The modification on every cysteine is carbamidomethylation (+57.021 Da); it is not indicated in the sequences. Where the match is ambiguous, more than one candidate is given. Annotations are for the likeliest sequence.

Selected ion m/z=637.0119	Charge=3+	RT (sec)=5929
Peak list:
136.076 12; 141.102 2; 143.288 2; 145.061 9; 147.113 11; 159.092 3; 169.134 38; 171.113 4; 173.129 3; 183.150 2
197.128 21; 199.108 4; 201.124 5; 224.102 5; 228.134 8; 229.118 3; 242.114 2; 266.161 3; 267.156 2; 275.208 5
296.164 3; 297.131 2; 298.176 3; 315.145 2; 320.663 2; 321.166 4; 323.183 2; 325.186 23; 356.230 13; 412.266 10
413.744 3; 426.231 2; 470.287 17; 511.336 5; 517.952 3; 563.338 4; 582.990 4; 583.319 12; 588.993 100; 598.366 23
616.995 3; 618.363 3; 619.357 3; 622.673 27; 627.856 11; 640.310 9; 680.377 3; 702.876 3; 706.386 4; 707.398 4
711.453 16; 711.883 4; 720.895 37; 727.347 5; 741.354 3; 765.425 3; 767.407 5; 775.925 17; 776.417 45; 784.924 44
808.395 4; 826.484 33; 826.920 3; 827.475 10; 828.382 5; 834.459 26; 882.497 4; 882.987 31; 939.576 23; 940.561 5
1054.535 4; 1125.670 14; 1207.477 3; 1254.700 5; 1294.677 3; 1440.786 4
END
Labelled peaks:
- 147.113: y1 +K
- 275.208: y2 +K
- 412.266: y3 +H
- 511.336: y4 +V
- 598.366: y5 +S
- 711.453: y6 +L
- 356.230: y6^2+
- 826.484: y7 +D
- 413.744: y7^2+
- 939.576: y8 +L
- 470.287: y8^2+
- 1125.670: y10 +SV
- 563.338: y10^2+
- 1254.700: y11 +E
- 627.856: y11^2+
- 1440.786: y12 +W
- 720.895: y12^2+
- 784.924: y13^2+ +Q
- 834.459: y14^2+ +V
- 882.987: y15^2+ +P
- 588.993: y15^3+
- 145.061: b1 +[+43.0058]-T
- 242.114: b2 +P
- 711.883: y12-18^2+
- 775.925: y13-18^2+
- 776.417: y13-17^2+
- 224.102: b2-18
- 169.134: internal-PV-28
- 173.129: internal-LS-28
- 197.128: internal-PV
- 201.124: internal-LS
- 228.134: internal-VQ
- 229.118: internal-LD
- 266.161: internal-HK
- 315.145: internal-QW
- 325.186: internal-PVQ
- 640.310: internal-PVQWE
- 727.347: internal-PVQWES
- 159.092: imm(W)
Match: [+43.0058]-TPVQWESVLDLSVHKK
ID confidence: 0.99
Other possibilities: none
Elemental formula: C86H137N23O26
Theoretical neutral mass: 1908.0105 Da
Error: +1.8 ppm
Protein: PR domain zinc finger protein 2 (PRDM2, Q13029)
Protein positions: 840-855
Organism: Homo sapiens
Precursor neutral mass: 1908.014 Da
Residues whose order the peaks leave open: S7-V8

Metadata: The biological material was derived from Homo sapiens. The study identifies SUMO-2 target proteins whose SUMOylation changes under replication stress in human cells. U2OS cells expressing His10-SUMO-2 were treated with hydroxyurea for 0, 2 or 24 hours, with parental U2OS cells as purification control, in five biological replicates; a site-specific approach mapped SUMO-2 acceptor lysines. Experimental condition: strain: U2OS; treatment: hydroxyurea; time: 2 h; extract: His10-SUMO-2 conjugate purification (denaturing). The proteins had been digested by trypsin. Fragmentation was carried out by HCD.